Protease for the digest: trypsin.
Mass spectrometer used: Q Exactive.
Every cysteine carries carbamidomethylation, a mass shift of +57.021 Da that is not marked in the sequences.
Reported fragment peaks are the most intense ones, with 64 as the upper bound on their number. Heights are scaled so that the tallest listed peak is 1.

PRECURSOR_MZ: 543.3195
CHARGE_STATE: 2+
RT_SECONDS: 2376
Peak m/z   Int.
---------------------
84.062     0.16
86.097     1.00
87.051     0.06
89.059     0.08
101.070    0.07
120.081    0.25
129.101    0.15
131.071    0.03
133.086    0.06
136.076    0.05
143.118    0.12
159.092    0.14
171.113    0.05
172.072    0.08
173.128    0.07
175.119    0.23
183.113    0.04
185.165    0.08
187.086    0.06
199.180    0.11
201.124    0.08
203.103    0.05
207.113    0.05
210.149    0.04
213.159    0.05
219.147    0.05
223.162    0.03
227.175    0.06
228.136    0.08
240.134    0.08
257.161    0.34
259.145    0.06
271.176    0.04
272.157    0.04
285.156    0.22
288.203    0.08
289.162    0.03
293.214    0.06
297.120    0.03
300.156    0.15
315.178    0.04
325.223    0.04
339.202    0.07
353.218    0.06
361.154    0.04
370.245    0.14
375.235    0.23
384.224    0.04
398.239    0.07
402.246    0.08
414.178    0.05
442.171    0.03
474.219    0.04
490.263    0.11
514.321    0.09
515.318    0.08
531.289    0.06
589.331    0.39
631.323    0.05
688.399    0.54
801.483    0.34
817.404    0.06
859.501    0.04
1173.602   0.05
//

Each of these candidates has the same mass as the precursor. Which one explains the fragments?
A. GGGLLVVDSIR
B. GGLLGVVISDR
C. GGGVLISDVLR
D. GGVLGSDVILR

GGGLLVVDSIR, choice A. Matched b and y ions by option: 10 for A, 6 for B, 5 for C and 3 for D.

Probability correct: 99%
Matched peaks:
imm L/I 86.097
internal-GL-CO 143.118
internal-GL 171.113
b3 172.072
internal-SI-CO 173.128
y1 175.119
internal-SI-H2O 183.113
internal-LV-CO 185.165
internal-LL-CO 199.180
internal-SI 201.124
internal-LV 213.159
internal-LL 227.175
internal-GGL 228.136
a4 257.161
y2-NH3 271.176
b4 285.156
y2 288.203
a5 370.245
y3 375.235
b5 398.239
y4 490.263
y5 589.331
y6 688.399
y7 801.483